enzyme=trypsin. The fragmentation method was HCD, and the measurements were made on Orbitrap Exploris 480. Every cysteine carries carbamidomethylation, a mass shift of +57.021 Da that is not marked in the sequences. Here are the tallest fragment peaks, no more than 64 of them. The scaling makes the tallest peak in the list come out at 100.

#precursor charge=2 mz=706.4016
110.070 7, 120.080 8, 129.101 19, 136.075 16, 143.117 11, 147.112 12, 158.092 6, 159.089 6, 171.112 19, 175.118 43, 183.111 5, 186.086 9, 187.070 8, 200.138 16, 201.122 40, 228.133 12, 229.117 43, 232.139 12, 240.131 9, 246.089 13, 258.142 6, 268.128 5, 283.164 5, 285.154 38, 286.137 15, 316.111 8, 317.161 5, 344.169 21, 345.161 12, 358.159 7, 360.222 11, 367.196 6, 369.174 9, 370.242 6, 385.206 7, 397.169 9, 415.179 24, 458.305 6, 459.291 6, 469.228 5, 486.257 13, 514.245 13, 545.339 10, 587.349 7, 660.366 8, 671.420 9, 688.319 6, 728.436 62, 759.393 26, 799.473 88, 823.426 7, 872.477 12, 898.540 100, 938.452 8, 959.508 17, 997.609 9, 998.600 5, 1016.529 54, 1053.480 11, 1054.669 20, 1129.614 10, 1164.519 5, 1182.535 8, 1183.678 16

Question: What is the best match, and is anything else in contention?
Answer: VEEGVVAGGGVALVR, 99%

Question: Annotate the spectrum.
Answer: y10 = 898.540, y9 = 799.473, y8 = 728.436, b2 = 229.117, y1 = 175.118, a2 = 201.122, int. VAGG = 285.154, b4 = 415.179, int. VA = 171.112, y13 = 1183.678, int. EGV = 286.137, b5 = 514.245, int. VAG = 228.133, int. VA-CO = 143.117, y7 = 671.420, b4-H2O = 397.169, int. AGG = 186.086, y11 = 997.609, int. EEG = 316.111, int. EG = 187.070, int. EGVV = 385.206, b3 = 358.159, y1-NH3 = 158.092, y4 = 458.305, y3-NH3 = 370.242, int. EGV-H2O = 268.128

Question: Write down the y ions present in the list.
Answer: y1, y4, y7, y8, y9, y10, y11 and y13.

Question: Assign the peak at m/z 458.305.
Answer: m/z 458.305: y4, the last 4 residues (ALVR), charge 1+.